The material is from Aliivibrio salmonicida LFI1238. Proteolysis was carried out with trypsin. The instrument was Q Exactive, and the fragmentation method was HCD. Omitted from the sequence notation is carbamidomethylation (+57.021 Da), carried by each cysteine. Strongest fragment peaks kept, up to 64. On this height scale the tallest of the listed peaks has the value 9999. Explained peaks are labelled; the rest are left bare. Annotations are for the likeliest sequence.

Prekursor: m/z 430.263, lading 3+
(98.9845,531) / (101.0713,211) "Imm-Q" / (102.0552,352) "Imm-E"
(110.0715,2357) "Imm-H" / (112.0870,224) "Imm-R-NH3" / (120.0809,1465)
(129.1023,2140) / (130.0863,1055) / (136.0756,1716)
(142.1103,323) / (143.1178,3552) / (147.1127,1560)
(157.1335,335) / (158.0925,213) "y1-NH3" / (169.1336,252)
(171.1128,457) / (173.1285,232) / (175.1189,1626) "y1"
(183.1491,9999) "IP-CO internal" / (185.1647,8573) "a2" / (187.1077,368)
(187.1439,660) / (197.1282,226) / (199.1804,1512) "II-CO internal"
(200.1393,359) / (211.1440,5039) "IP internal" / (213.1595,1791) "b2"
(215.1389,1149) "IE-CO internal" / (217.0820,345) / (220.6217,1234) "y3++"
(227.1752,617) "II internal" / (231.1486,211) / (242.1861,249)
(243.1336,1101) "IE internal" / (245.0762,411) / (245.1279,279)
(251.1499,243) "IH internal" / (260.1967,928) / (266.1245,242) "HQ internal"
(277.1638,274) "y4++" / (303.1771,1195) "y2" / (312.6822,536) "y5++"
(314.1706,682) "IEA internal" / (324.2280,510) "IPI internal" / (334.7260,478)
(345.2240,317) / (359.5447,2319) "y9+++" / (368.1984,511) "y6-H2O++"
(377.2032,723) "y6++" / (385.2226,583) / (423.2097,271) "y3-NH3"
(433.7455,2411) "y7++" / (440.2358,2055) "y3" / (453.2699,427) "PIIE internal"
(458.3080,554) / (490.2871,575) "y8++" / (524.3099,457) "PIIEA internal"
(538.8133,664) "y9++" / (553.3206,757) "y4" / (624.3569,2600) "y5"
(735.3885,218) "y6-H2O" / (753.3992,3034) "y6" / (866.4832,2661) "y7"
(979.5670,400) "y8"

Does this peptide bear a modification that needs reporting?
Modifications to report: none.

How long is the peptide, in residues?
11 amino acid residues.

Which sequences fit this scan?
VIPIIEAIHQR
Match confidence: 0.99